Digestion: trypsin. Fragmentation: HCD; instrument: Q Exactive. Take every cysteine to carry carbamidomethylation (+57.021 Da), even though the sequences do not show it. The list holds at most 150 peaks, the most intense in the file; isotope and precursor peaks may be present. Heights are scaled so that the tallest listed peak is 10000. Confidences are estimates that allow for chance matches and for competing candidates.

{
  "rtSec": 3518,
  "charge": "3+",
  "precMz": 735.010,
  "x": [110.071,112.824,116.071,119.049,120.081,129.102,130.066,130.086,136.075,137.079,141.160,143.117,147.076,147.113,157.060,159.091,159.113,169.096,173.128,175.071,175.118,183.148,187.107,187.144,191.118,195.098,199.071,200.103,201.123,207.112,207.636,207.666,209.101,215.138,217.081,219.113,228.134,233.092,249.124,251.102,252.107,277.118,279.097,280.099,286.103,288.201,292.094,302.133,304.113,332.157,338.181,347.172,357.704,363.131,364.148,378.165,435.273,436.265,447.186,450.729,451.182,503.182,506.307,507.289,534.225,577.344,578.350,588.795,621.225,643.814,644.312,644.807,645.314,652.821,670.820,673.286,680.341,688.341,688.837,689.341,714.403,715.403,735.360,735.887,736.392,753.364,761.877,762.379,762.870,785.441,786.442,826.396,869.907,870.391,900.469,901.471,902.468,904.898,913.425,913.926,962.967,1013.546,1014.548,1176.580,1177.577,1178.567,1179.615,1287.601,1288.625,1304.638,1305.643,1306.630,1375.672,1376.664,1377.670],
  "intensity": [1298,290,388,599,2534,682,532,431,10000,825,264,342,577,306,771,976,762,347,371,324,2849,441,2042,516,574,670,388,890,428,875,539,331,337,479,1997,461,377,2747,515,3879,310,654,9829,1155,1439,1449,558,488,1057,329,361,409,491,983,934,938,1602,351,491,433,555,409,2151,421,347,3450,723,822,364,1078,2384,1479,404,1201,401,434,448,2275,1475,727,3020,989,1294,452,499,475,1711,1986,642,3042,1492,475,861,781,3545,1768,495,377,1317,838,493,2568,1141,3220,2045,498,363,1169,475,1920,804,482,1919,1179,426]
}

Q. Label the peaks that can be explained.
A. y1 +R (175.118) | y2 +L (288.201) | y3 +F (435.273) | y4 +A (506.307) | y5 +A (577.344) | y6 +H (714.403) | y6(2+) (357.704) | y7 +A (785.441) | y8 +D (900.469) | y8(2+) (450.729) | y9 +L (1013.546) | y9(2+) (507.289) | y10 +M[Dioxidation] (1176.580) | y10(2+) (588.795) | y11 +Q (1304.638) | y11(2+) (652.821) | y12 +A (1375.672) | y12(2+) (688.341) | y13(2+) +F (761.877) | y14(2+) +E (826.396) | y15(2+) +S (869.907) | y16(2+) +S (913.425) | y17(2+) +V (962.967) | b2 +YD (279.097) | b3 +V (378.165) | y11-17 (1287.601) | y11-18(2+) (643.814) | y11-17(2+) (644.312) | y13-17(2+) (753.364) | b4-18 (447.186) | b5-18 (534.225) | a2 (251.102) | internal-SS-28 (147.076) | internal-SS-18 (157.060) | internal-VS-28 (159.113) | internal-VS-18 (169.096) | internal-SS (175.071) | internal-VS (187.107) | internal-FA-28 (191.118) | internal-SE-18 (199.071) | internal-AQ (200.103) | internal-AH (209.101) | internal-SE (217.081) | internal-FA (219.113) | internal-EF-28 (249.124) | internal-EF (277.118) | internal-SSE-18 (286.103) | internal-QM[Dioxidation] (292.094) | internal-DVS (302.133) | internal-SSE (304.113) | internal-FAQ (347.172) | internal-AQM[Dioxidation] (363.131) | internal-SEF (364.148) | internal-SSEF (451.182) | H immonium (110.071) | F immonium (120.081) | Y immonium (136.075) | Y immonium iso1 (137.079) | a2 iso1 (252.107) | b2 iso1 (280.099) | y5 iso1 (578.350) | y11-17(2+) iso1 (644.807) | y11-17(2+) iso2 (645.314) | y12(2+) iso1 (688.837) | y12(2+) iso2 (689.341) | y6 iso1 (715.403) | y13(2+) iso1 (762.379) | y7 iso1 (786.442) | y8 iso1 (901.471) | y8 iso2 (902.468) | y16(2+) iso1 (913.926) | y9 iso1 (1014.548) | y10 iso1 (1177.577) | y11 iso1 (1305.643) | y12 iso1 (1376.664) | y12 iso2 (1377.670)

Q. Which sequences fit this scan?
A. YDVSSEFAQM[Dioxidation]LDAHAAFLR
Certainty: 0.90

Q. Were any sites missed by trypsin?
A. There are none.

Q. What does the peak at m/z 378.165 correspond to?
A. The ion b3 gives the peak at m/z 378.165; it corresponds to the first 3 residues (YDV), charge 1+.

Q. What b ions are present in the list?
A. b2 and b3.

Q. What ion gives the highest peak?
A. Peak m/z 136.075 -> Y immonium: the immonium ion of tyrosine.